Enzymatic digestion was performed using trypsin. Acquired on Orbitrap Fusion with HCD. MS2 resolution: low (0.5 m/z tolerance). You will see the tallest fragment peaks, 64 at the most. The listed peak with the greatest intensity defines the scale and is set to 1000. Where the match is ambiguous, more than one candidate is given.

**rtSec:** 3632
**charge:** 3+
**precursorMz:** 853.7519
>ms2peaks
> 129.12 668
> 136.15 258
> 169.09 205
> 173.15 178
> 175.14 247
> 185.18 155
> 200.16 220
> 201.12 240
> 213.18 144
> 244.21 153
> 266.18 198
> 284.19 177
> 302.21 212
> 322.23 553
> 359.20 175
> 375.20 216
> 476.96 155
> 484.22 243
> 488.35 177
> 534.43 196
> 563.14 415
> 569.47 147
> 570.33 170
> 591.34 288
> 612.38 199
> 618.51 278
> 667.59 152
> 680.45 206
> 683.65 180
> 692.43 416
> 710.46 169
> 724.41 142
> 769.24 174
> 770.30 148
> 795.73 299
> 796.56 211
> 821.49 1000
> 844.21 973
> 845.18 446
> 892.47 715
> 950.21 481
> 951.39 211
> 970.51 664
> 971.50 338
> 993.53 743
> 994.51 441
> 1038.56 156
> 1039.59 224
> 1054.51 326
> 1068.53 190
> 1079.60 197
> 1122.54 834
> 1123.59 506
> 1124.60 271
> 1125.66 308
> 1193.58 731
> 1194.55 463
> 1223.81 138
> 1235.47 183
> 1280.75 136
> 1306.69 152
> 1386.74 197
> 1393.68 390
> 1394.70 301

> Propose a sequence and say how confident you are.
GTEAKPGQSNPVSIAETAETCIAER
Probability correct: 99%

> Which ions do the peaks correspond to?
y1 175.14 | b5++ 244.21 | b4 359.20 | y3 375.20 | y4 488.35 | b11++ 534.43 | y5 591.34 | b13-H2O++ 618.51 | y6 692.43 | b15-H2O++ 710.46 | y15++ 795.73 | y7 821.49 | y8 892.47 | b10 970.51 | b10 13C 971.50 | y9 993.53 | y9 13C 994.51 | a11 1039.59 | y10 1122.54 | y10 13C 1123.59 | y11 1193.58 | y11 13C 1194.55 | y12 1306.69 | y13 1393.68 | y13 13C 1394.70

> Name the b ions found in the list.
b4, b5, b10 and b11.

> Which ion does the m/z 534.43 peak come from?
Peak at m/z 534.43, assigned b11++: the first 11 residues (GTEAKPGQSNP), charge 2+.

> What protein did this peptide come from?
Adenomatous polyposis coli protein (Apc, Q61315), residues 2737 to 2761.